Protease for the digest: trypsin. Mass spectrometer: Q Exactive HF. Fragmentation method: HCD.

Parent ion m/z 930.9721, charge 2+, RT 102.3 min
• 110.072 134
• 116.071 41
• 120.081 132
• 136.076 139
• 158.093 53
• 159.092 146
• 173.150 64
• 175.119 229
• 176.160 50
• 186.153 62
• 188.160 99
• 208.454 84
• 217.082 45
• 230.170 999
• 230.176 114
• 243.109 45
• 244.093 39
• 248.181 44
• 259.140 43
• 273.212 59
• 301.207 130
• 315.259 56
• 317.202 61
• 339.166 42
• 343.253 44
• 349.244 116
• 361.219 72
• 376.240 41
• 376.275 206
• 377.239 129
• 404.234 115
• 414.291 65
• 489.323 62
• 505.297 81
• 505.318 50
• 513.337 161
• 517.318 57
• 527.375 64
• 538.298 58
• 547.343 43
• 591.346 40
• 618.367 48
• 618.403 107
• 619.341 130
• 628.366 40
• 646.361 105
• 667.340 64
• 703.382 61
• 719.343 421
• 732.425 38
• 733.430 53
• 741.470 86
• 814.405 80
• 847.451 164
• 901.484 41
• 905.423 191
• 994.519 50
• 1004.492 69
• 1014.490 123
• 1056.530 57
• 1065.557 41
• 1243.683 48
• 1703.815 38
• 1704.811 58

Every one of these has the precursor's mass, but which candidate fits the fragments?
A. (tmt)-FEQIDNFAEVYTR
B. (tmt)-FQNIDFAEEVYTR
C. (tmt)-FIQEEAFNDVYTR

(tmt)-FQNIDFAEEVYTR, option B. Matched ions (b and y): 4 for A, 11 for B and 3 for C.

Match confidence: almost certain, 99%
Annotation:
| m/z | ion |
|---|---|
| 120.081 | imm F |
| 136.076 | imm Y |
| 158.093 | y1-NH3 |
| 175.119 | y1 |
| 230.170 | tag ion |
| 259.140 | y2-NH3 |
| 349.244 | a1 |
| 377.239 | b1 |
| 505.297 | b2 |
| 538.298 | y4 |
| 591.346 | a3 |
| 619.341 | b3 |
| 667.340 | y5 |
| 732.425 | b4 |
| 847.451 | b5 |
| 994.519 | b6 |
| 1014.490 | y8 |
| 1065.557 | b7 |